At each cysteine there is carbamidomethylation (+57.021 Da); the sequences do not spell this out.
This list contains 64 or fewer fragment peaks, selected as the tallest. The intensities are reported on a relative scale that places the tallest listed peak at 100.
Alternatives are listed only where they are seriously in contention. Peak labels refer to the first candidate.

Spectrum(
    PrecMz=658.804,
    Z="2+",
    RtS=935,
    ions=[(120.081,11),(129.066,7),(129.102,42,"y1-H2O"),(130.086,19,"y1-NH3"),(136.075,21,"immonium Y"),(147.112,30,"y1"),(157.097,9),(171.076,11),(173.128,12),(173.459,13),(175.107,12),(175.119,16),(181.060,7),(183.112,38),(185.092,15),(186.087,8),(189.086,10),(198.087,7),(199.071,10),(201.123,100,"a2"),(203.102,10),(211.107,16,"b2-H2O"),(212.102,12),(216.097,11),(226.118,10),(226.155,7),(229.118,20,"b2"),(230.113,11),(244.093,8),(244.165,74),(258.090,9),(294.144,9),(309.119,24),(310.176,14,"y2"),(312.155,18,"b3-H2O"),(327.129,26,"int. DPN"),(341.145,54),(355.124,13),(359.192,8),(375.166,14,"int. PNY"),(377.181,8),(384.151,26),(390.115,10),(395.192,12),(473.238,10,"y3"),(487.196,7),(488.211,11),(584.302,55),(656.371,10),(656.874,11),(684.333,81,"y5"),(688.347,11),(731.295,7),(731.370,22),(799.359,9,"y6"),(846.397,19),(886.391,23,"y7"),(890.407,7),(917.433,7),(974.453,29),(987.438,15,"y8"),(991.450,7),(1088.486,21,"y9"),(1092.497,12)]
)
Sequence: EVTTSDPNYYK [0.99]
PTMs: none

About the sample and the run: Peptides were generated by digestion with trypsin. For these measurements the instrument was Orbitrap Fusion and fragmentation was done by HCD.